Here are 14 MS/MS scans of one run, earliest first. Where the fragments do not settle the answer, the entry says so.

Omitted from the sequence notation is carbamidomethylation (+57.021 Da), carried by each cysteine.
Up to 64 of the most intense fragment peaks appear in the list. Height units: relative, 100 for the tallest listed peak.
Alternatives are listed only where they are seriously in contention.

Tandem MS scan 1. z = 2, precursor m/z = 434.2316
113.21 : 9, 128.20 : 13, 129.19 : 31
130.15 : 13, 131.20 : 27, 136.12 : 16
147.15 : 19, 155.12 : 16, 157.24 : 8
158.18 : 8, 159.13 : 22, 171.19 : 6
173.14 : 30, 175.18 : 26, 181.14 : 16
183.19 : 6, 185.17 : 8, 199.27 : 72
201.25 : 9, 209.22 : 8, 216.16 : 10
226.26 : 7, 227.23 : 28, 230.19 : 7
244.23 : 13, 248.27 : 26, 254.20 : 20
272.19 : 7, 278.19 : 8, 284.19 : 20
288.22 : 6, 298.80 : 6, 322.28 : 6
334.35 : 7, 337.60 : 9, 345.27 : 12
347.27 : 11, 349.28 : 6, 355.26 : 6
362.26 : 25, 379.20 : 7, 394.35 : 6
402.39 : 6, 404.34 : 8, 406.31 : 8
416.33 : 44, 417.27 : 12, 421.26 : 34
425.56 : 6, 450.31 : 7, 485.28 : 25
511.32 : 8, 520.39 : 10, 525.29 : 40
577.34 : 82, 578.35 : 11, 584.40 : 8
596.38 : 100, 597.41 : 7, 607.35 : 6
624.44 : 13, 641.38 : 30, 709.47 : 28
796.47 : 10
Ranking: {"ASLAYNTK": "99%"}
Modifications: none | Bond coverage: 7 of 7
Peak annotations:
- 147.15: y1
- 248.27: y2
- 362.26: y3
- 525.29: y4
- 596.38: y5
- 298.80: y5^2+
- 709.47: y6
- 355.26: y6^2+
- 796.47: y7
- 159.13: b2
- 272.19: b3
- 129.19: y1-H2O
- 230.19: y2-H2O
- 345.27: y3-NH3
- 254.20: b3-H2O
- 131.20: a2
- 244.23: a3
- 136.12: immonium Y
- 597.41: y5 isotope

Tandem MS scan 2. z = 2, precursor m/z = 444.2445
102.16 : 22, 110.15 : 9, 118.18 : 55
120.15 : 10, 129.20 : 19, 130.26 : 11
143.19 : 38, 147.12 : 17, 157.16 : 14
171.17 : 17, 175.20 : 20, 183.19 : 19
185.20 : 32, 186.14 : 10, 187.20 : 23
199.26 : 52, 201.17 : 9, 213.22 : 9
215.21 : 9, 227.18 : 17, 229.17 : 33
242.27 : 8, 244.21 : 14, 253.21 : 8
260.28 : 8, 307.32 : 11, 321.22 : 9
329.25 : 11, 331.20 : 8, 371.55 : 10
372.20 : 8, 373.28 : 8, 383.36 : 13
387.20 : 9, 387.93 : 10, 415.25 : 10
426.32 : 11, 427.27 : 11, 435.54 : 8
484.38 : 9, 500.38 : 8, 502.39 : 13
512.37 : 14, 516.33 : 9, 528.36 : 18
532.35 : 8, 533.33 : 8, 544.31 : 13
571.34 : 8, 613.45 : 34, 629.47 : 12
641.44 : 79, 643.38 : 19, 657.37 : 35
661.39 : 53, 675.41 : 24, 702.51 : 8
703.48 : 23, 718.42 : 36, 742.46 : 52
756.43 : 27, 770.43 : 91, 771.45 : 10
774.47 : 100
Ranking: {"ILREEEV": "90%"}
Modifications: none | Bond coverage: 6 of 6
Peak annotations:
- 118.18: y1
- 661.39: y5
- 331.20: y5^2+
- 774.47: y6
- 387.93: y6^2+
- 227.18: b2
- 383.36: b3
- 512.37: b4
- 641.44: b5
- 770.43: b6
- 229.17: y2-H2O
- 643.38: y5-H2O
- 756.43: y6-H2O
- 199.26: a2
- 435.54: p-H2O^2+
- 771.45: b6 isotope

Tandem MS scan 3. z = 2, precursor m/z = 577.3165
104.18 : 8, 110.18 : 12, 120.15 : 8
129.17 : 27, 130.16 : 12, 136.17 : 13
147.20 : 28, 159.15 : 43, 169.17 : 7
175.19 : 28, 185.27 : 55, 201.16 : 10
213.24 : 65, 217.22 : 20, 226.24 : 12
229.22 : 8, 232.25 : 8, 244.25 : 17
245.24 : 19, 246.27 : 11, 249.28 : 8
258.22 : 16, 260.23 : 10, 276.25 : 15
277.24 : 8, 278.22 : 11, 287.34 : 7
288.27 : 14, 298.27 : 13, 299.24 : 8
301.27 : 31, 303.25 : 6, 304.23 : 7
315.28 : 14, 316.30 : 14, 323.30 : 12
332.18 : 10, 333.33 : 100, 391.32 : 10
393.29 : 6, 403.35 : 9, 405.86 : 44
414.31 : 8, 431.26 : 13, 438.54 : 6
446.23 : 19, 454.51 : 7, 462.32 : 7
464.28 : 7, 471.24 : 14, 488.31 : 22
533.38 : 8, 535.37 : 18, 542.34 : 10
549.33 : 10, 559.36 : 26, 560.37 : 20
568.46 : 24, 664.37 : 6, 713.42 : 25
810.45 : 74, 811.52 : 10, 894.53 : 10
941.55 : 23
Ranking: {"IVMPPKPDEK": "98%"}
Modifications: none | Bond coverage: 7 of 9
Peak annotations:
- 147.20: y1
- 276.25: y2
- 391.32: y3
- 488.31: y4
- 713.42: y6
- 810.45: y7
- 405.86: y7^2+
- 941.55: y8
- 213.24: b2
- 129.17: y1-H2O
- 258.22: y2-H2O
- 462.32: y8-H2O^2+
- 185.27: a2
- 316.30: a3
- 471.24: y4-NH3 or y8^2+
- 568.46: p-H2O^2+
- 104.18: immonium M
- 811.52: y7 isotope

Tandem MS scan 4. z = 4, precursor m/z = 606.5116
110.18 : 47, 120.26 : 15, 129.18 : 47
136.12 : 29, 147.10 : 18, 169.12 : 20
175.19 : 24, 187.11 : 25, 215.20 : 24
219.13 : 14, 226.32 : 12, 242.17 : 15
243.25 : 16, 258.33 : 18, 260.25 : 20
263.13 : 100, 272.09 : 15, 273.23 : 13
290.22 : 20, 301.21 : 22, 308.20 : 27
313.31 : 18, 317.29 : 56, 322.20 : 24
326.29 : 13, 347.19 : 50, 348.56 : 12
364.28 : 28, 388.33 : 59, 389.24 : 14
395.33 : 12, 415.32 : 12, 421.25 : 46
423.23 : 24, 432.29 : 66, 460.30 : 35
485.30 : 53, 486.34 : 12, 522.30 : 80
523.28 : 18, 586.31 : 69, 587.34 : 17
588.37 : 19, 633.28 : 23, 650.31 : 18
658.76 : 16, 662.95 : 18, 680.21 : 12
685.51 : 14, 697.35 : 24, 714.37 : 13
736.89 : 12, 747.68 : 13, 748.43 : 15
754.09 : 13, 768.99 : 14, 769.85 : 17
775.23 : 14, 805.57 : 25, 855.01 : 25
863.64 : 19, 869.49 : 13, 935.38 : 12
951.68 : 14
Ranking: none found

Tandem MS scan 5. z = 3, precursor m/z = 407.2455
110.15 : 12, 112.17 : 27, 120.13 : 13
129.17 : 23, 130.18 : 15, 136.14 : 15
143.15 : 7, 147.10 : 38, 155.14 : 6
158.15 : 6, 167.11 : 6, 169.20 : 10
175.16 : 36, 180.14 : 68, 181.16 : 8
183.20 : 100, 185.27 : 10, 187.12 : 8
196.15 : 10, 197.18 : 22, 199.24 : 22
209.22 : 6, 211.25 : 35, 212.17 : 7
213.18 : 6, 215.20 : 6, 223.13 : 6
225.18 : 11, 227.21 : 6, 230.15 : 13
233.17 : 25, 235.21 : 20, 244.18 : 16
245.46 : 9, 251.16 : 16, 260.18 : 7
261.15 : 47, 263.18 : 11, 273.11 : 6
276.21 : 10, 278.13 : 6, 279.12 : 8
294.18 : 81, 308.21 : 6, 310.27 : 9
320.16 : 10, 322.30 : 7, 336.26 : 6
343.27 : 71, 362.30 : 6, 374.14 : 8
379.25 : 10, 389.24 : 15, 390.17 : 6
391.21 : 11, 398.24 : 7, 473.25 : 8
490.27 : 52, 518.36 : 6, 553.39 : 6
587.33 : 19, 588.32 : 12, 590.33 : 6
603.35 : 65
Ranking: none found

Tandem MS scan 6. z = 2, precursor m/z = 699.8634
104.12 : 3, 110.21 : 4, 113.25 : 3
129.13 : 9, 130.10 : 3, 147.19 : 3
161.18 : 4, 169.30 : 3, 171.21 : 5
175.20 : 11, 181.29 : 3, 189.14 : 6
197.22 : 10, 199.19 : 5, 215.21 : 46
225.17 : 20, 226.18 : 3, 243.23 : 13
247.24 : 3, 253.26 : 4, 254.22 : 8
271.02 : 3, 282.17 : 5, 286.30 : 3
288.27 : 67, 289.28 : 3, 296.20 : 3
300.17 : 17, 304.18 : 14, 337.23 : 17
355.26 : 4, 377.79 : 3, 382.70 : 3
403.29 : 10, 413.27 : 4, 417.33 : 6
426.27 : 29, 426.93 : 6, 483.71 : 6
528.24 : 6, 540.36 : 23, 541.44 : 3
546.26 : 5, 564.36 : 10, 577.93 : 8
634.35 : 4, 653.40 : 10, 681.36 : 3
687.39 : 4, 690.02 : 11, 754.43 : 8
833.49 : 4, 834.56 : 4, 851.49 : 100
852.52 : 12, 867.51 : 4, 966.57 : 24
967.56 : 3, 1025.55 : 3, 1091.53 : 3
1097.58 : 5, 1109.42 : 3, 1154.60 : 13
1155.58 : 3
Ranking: unassigned

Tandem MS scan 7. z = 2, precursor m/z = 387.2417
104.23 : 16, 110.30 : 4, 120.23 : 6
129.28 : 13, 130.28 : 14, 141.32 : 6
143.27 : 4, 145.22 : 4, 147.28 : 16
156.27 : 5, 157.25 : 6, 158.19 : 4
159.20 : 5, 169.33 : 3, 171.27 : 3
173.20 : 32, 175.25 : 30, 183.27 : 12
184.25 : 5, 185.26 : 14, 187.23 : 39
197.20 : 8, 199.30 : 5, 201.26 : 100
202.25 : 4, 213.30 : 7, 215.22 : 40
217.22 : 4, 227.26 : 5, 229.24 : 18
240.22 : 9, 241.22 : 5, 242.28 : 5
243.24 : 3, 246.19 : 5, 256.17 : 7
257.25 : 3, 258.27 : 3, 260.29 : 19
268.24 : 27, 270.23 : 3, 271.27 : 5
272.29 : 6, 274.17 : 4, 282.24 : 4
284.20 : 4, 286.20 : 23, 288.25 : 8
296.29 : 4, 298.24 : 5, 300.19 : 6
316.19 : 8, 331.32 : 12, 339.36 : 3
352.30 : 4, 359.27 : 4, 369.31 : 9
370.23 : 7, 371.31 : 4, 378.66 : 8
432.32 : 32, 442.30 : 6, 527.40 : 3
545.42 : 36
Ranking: {"DLITALK": "40%", "DLLTAIK": "40%"}
The I/L forms fit the peaks equally well.
Peak annotations (first sequence):
- 147.28: y1
- 260.29: y2
- 331.32: y3
- 432.32: y4
- 545.42: y5
- 229.24: b2
- 527.40: y5-H2O
- 201.26: a2

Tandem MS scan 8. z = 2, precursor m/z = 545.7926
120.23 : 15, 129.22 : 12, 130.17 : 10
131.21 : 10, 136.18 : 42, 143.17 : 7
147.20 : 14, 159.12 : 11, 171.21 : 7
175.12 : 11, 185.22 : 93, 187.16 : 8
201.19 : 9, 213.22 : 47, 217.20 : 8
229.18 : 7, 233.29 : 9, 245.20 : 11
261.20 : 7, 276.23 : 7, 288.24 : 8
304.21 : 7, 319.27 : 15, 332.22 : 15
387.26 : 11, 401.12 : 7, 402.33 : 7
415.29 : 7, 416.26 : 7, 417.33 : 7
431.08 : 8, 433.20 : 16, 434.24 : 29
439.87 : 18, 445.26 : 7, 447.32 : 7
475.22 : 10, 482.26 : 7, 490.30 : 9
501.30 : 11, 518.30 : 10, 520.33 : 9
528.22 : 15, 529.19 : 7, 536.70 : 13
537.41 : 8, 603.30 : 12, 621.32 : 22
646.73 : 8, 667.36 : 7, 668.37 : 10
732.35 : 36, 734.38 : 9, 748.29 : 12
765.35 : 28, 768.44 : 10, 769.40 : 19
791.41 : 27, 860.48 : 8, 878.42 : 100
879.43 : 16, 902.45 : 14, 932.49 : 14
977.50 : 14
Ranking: no reliable match

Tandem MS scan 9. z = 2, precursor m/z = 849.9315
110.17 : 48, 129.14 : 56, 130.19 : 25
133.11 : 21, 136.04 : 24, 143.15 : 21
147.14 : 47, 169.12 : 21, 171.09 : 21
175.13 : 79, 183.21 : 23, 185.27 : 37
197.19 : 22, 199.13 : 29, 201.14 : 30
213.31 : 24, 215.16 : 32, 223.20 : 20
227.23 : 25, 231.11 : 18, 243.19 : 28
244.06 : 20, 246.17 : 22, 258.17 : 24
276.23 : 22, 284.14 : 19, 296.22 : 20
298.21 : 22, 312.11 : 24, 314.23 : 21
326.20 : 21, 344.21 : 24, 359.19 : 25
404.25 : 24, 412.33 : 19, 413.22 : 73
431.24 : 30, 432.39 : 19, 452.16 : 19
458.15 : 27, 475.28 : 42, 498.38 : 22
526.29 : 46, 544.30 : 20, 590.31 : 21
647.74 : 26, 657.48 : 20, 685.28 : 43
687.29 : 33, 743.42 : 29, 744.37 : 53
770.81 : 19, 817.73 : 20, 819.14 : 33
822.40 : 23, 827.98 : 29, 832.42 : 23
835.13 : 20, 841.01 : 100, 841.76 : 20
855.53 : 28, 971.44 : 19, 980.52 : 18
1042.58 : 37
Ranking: {"GANAWEQGEVIQLQR": "35%"}
Peak annotations:
- 175.13: y1
- 544.30: y4
- 657.48: y5
- 129.14: b2
- 243.19: b3
- 314.23: b4
- 1042.58: b10
- 526.29: y4-H2O
- 296.22: b4-H2O
- 215.16: a3
- 841.01: p-H2O^2+

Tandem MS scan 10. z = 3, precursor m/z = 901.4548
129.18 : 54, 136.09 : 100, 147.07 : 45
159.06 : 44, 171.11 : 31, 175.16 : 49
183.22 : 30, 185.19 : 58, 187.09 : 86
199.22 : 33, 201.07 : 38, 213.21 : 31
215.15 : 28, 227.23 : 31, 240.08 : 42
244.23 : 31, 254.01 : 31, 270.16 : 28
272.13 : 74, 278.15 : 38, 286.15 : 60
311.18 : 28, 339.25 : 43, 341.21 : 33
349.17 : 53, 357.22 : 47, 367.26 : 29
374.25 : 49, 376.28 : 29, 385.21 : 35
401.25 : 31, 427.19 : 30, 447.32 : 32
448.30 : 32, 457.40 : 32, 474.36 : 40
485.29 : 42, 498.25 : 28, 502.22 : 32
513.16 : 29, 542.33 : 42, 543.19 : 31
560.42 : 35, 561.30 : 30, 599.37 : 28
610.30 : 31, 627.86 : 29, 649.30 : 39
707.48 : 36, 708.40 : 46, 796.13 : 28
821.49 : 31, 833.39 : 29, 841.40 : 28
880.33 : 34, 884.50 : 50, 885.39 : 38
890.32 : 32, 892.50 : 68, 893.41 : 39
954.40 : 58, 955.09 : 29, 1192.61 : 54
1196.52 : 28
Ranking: no reliable match

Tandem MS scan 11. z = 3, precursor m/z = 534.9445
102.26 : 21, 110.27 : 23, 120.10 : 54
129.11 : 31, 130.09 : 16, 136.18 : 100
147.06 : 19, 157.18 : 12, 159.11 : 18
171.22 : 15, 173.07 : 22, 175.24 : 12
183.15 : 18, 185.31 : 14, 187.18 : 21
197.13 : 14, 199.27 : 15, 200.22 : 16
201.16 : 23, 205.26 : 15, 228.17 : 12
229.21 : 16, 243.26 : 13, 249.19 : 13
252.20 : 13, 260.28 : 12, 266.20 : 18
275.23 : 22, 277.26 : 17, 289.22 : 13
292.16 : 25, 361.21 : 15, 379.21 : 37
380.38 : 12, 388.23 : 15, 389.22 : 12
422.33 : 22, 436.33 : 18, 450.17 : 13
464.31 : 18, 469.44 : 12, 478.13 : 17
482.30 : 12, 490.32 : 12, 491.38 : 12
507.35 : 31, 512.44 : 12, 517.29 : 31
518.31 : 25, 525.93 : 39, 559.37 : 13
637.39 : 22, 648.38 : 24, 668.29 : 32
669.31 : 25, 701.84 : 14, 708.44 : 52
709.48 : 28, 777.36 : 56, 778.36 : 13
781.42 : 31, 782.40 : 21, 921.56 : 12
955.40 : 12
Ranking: no confident match

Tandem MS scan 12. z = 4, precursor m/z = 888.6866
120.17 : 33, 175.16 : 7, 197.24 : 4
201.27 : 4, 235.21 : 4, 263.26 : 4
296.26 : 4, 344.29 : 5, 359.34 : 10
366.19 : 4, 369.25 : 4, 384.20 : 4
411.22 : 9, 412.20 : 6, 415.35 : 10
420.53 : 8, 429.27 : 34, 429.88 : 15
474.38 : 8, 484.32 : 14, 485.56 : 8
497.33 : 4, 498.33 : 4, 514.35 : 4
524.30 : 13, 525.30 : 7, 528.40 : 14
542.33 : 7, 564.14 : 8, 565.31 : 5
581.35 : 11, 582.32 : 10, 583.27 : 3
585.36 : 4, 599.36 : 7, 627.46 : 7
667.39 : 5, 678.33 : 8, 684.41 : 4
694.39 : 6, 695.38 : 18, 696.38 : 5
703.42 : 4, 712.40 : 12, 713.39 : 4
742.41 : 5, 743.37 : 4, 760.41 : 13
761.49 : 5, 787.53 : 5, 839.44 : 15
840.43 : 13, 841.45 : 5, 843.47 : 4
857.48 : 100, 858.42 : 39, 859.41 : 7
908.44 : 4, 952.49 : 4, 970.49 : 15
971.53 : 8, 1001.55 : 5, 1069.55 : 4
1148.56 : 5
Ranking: {"DPRIAATMENAQKGEIM(ox)PNIPQMSAFWYAVR": "50%", "DPRIAATM(ox)ENAQKGEIMPNIPQMSAFWYAVR": "10%"}
Same sequence; the site is what is uncertain.
Peak annotations (first sequence):
- 175.16: y1
- 694.39: y5
- 678.33: y11^2+
- 970.49: y16^2+
- 369.25: b3
- 742.41: b14^2+
- 695.38: b19^3+
- 839.44: b8-NH3
- 120.17: immonium F

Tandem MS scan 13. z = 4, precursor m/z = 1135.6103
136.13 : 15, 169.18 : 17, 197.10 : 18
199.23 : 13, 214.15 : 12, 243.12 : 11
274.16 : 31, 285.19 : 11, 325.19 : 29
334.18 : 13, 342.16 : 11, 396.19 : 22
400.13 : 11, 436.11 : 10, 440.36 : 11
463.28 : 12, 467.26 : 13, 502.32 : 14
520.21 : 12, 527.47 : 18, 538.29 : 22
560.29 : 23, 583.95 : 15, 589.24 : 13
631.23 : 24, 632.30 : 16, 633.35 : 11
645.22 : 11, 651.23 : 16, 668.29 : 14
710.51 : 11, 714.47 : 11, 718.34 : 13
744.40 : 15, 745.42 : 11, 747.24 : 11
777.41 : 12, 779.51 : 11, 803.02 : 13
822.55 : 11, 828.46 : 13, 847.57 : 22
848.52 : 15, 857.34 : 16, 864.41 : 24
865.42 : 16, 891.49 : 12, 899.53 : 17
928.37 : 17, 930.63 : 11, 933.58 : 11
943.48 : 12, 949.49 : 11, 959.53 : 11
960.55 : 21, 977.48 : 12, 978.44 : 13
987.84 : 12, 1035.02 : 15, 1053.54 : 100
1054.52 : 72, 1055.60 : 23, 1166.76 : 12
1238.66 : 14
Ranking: {"TTFSTLNVLPAAQLNNLTELGYLEMTPVQAAALPVILAGNDVR": "90%"}
Modifications: none | Bond coverage: 11 of 42
Peak annotations:
- 274.16: y2
- 560.29: y5
- 631.23: y6
- 744.40: y7
- 857.34: y8
- 1053.54: y10
- 527.47: y10^2+
- 1166.76: y11
- 583.95: y11^2+
- 538.29: b5
- 651.23: b6
- 864.41: b8
- 977.48: b9
- 520.21: b5-H2O
- 747.24: b7-H2O
- 959.53: b9-H2O
- 960.55: b9-NH3
- 136.13: immonium Y
- 865.42: b8 isotope
- 1054.52: y10 isotope

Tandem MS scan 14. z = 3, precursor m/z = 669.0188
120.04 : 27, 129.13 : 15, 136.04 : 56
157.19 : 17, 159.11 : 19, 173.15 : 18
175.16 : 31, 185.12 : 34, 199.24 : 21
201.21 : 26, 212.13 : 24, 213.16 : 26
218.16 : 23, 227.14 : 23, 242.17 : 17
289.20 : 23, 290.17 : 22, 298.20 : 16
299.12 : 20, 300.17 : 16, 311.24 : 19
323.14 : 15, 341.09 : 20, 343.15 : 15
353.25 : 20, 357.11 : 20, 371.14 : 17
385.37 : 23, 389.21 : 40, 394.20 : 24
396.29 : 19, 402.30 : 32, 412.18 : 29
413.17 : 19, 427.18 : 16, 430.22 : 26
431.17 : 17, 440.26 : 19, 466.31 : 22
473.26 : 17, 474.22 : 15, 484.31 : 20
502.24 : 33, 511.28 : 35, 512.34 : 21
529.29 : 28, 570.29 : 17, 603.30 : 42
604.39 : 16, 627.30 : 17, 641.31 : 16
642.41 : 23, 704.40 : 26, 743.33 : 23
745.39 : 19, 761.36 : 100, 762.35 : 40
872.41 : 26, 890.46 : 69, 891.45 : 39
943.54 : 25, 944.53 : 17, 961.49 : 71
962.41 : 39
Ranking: no confident match

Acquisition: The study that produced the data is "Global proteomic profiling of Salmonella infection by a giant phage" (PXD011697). Sample species: Salmonella phage SPN3US. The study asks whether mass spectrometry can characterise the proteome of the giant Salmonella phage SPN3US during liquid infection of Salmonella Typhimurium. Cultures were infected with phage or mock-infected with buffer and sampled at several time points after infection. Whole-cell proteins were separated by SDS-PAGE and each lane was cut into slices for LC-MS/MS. Experimental condition: material: cells; medium: M9CA medium with glucose. Cleavage enzyme: trypsin. Acquisition was done on Orbitrap Fusion Lumos. The fragment scans are low resolution (about ±0.5 m/z).